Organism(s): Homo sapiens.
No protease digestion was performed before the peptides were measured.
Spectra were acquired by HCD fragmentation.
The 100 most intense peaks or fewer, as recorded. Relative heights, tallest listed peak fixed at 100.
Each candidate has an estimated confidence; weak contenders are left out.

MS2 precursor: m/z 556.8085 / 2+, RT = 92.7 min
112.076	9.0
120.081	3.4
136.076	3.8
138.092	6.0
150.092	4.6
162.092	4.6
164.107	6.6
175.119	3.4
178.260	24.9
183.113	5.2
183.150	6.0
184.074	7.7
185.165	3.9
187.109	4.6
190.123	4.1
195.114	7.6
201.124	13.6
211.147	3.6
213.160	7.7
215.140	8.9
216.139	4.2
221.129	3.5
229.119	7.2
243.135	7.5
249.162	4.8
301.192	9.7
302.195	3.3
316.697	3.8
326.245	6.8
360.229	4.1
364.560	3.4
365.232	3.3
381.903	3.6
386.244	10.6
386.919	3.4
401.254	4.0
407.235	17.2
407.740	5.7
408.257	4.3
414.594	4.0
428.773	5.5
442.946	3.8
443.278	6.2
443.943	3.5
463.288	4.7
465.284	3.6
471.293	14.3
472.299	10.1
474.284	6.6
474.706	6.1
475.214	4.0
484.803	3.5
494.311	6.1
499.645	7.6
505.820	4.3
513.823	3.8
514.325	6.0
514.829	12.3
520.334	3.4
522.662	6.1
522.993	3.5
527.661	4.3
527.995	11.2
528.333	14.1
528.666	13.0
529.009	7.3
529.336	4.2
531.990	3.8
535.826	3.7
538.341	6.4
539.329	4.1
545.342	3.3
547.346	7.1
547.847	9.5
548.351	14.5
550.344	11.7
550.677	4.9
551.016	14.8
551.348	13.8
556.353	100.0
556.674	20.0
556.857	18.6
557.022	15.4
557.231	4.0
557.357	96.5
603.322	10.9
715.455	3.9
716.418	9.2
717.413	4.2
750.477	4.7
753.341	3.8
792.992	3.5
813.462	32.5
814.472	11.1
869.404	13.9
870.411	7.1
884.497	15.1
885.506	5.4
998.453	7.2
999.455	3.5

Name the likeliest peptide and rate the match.
* EVAPLEWLR 0.99

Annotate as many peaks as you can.
ion	m/z
y1	175.119
a2	201.124
b2	229.119
y6++	407.235
y6++ isotope	407.740
y3	474.284
y4	603.322
y5	716.418
y6	813.462
y6 isotope	814.472
y7	884.497
y7 isotope	885.506

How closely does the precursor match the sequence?
-0.1 ppm, based on a calculated m/z of 556.8086.

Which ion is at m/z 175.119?
m/z 175.119 is assigned as y1, that is, the last residue (R), charge 1+.